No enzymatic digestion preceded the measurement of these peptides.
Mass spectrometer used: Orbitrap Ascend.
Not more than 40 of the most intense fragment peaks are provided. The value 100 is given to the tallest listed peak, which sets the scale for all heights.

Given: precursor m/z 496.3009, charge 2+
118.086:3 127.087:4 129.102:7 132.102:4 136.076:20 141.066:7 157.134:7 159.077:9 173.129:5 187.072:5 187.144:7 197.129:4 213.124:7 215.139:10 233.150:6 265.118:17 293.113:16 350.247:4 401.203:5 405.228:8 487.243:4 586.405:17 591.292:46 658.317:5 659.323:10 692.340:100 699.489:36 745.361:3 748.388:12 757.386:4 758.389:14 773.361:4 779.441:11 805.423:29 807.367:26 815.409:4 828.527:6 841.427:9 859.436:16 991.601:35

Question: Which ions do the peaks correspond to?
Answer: 118.086 is y1, 136.076 is imm Y, 265.118 is a2, 293.113 is b2, 350.247 is y6 2+, 586.405 is y5, 699.489 is y6, 828.527 is y7

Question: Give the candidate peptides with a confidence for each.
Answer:
1) YEIAIRKV 0.98

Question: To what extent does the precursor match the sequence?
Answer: Against the calculated m/z of 496.3004, the error is +1.0 ppm.